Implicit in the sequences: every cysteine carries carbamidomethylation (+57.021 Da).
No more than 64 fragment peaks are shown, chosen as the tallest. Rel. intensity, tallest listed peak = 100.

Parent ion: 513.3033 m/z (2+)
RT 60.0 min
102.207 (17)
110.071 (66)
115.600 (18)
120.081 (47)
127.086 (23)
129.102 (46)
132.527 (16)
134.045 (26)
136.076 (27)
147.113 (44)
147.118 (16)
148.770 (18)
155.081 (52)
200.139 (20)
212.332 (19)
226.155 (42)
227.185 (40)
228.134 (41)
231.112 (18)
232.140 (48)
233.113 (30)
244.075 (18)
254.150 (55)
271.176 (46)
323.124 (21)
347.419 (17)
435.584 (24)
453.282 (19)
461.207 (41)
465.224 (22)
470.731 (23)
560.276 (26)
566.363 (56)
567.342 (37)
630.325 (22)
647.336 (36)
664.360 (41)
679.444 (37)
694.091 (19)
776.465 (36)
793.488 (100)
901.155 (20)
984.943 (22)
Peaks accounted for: 134.045 [y1 +D], 233.113 [y2 +V], 226.155 [b2 +KP], 453.282 [b4 +NL], 566.363 [b5 +I], 679.444 [b6 +L], 793.488 [b7 +N], 776.465 [b7-NH3]
Putative peptide: KPNLILNVD (confident, 99%)
Modifications: none
Elemental formula: C46H80N12O14
Monoisotopic mass: 1024.5917 Da
Error: +0.3 ppm
Explained intensity: 25%
Backbone bonds with an ion: 6 of 8
Source protein: ATP-citrate synthase (ACLY, A0A0B8RW53)
Position in protein: 1018-1026
Protein's organism: Sus scrofa
Precursor neutral mass: 1024.592 Da
Peptide ends: one end was not made by the enzyme

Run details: Source organism: Sus scrofa domesticus. Sample conditions: material: cerebellar synaptosome AMPA receptor complexes; treatment: GluA4 nanobody (Nb74) pull-down. enzyme=trypsin. The instrument in this experiment was Q Exactive Plus; ions were fragmented by HCD.